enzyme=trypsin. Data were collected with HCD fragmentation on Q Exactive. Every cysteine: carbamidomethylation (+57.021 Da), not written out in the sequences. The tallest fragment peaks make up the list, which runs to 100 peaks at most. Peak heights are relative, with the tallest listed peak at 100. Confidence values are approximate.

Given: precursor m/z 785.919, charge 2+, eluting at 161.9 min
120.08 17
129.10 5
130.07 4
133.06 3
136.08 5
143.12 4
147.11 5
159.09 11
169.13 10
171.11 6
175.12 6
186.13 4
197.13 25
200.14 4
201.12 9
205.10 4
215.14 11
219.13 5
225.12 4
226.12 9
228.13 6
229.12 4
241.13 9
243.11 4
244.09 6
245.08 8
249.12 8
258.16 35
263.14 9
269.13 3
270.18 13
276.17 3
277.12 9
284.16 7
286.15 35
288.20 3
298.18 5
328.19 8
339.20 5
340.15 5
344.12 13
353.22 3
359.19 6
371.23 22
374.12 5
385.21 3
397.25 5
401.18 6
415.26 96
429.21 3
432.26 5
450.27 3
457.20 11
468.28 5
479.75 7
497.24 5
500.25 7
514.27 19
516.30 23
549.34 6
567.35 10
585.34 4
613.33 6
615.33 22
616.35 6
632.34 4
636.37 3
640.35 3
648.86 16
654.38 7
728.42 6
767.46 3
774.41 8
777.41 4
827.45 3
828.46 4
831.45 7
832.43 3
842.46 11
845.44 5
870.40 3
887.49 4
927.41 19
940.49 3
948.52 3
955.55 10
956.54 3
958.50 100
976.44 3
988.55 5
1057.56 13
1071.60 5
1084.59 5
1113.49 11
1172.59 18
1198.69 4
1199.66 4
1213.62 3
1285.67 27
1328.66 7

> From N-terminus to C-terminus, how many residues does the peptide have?
Length: 14 residues.

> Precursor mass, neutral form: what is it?
It is 1569.823 Da, since (m/z − 1.00728) × 2 gives that value.

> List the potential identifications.
WVIDVPTQAEGVTR (prob. 99%)

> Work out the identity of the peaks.
y9 958.50, a2 258.16, b2 286.15, y12 1285.67, b4 514.27, y11 1172.59, y10 1057.56, immonium W 159.09, internal VID 328.19, y9++ 479.75, y1 175.12, b5 613.33, internal VPT 298.18, y4 432.26, a5 585.34, y6 632.34, prec-NH3++ 777.41, y2 276.17
Looks chimeric with: ELDEELNLPEEIK (2+, m/z 785.90): y1 147.11, y5 615.33, y6 728.42, y7 842.46, y8 955.55, y9 1084.59, y11 1328.66